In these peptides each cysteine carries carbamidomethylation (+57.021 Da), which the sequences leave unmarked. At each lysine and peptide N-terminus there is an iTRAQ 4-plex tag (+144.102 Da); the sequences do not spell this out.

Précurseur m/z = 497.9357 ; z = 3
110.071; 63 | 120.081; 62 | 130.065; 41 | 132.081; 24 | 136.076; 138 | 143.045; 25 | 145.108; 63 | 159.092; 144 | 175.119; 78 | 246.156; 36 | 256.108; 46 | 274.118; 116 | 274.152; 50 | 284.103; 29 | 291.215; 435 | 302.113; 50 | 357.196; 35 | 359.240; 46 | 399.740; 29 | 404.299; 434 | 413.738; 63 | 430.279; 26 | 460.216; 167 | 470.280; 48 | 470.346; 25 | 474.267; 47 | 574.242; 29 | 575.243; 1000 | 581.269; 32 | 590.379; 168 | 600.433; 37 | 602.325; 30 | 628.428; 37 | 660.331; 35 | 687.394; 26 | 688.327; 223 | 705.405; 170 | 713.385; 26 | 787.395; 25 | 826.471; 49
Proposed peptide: EADDIVN[+0.9840]WLK 0.99
Modified residues: deamidation on N7 | Calculated mass: 1490.7860 Da | Cleavages seen: 8 of 9 | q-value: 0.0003 | From protein: Protein disulfide-isomerase (P4hb, P09103) | Residues: 123-132 | Species: Mus musculus | Measured neutral mass: 1490.785 Da
Peak labels:
145.108  cleaved tag
159.092  imm. W
246.156  a1+
274.118  int N[+0.9840]W-CO
274.152  b1+
291.215  y1+
302.113  int N[+0.9840]W
404.299  y2+
460.216  b3+
575.243  b4+
590.379  y3+
660.331  a5+
687.394  y4-H2O+
688.327  b5+
705.405  y4+
787.395  b6+

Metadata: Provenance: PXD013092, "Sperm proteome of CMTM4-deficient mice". Biological source: Mus musculus. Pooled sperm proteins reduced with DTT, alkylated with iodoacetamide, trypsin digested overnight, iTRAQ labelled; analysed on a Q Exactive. The peptides come from proteins digested with trypsin. Instrument used: Q Exactive.